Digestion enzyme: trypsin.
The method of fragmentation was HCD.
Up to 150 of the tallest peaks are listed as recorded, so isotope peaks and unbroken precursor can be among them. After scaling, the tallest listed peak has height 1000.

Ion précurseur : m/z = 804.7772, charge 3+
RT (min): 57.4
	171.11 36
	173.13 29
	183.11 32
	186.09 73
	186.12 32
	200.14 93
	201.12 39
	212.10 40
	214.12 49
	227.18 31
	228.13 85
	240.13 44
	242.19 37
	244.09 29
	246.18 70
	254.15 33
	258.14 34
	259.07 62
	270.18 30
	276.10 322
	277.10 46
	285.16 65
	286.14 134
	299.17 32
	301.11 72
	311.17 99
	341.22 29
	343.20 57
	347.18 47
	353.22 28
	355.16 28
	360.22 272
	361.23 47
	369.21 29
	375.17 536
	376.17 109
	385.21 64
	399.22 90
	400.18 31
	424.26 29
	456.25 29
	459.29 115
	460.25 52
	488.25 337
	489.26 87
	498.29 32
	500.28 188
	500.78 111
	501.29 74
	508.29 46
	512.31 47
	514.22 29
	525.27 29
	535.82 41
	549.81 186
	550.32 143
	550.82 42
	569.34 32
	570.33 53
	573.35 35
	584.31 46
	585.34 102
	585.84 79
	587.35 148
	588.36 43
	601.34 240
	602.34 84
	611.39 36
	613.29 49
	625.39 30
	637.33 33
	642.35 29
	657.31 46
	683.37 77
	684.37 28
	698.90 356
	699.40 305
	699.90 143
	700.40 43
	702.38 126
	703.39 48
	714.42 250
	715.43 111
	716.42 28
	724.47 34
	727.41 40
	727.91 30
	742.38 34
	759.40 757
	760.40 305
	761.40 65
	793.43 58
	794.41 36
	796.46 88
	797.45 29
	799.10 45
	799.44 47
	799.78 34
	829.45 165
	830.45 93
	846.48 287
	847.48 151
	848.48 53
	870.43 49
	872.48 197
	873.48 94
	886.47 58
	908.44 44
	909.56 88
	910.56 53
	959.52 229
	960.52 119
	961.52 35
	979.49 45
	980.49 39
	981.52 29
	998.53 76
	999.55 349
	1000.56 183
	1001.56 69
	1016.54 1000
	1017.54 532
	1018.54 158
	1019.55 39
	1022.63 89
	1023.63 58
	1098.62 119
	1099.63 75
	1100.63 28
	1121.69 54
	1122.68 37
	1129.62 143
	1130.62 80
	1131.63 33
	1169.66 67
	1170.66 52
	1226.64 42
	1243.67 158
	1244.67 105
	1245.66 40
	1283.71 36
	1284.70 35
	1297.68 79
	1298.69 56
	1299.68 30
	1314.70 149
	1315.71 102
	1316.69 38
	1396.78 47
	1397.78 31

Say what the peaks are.
171.11,internal VA
173.13,internal SL-CO
183.11,internal SL-H2O
186.09,internal AN
186.12,internal VN-CO
200.14,internal QV-CO
201.12,internal SL
212.10,b2-CH4SO
214.12,internal VN
227.18,internal IL
228.13,internal QV
240.13,internal LGS-H2O
242.19,internal K(ac)V-CO
244.09,internal DQ
246.18,y2
258.14,internal LGS
259.07,b2-NH3
270.18,internal K(ac)V
276.10,b2
277.10,b2 iso1
285.16,internal VAN
286.14,internal DK(ac)
299.17,internal ANL
301.11,internal GDQ
311.17,b3-CH4SO
341.22,internal QVI
343.20,y3-NH3
347.18,a3
360.22,y3
361.23,y3 iso1
375.17,b3
376.17,b3 iso1
385.21,internal DK(ac)V
399.22,internal LDK(ac)
400.18,internal GDQV
424.26,b4-CH4SO
456.25,internal DK(ac)VA
459.29,y4
488.25,b4
489.26,b4 iso1
498.29,internal LDK(ac)V
500.28,b8++
500.78,b8++ iso1
501.29,b8++ iso2
512.31,internal LLDK(ac)
549.81,b9++
550.32,b9++ iso1
550.82,b9++ iso2
573.35,a5
584.31,b5-NH3
585.34,b10++
585.84,b10++ iso1
587.35,y5
588.36,y5 iso1
601.34,b5
602.34,b5 iso1
642.35,b11++
698.90,b12++
699.40,b12++ iso1
699.90,b12++ iso2
700.40,b12++ iso3
702.38,y6
703.39,y6 iso1
714.42,b6
715.43,b6 iso1
727.41,b13++
727.91,b13++ iso1
759.40,y7
760.40,y7 iso1
761.40,y7 iso2
799.10,p-NH3+++
799.44,p-NH3+++ iso1
799.78,p-NH3+++ iso2
829.45,b7
830.45,b7 iso1
872.48,y8
873.48,y8 iso1
959.52,y9
960.52,y9 iso1
961.52,y9 iso2
998.53,y10-H2O
999.55,b8
1000.56,b8 iso1
1001.56,b8 iso2
1016.54,y10
1017.54,y10 iso1
1018.54,y10 iso2
1019.55,y10 iso3
1098.62,b9
1099.63,b9 iso1
1100.63,b9 iso2
1129.62,y11
1130.62,y11 iso1
1131.63,y11 iso2
1169.66,b10
1170.66,b10 iso1
1226.64,y12-NH3
1243.67,y12
1244.67,y12 iso1
1297.68,y13-NH3
1314.70,y13
1315.71,y13 iso1
1396.78,b12
1397.78,b12 iso1

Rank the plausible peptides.
M(ox)QVILLDK(ac)VANLGSLGDQVNVK
Confidence: 99%
Other candidates: none close

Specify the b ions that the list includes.
b2, b3, b4, b5, b6, b7, b8, b9, b10, b11, b12 and b13.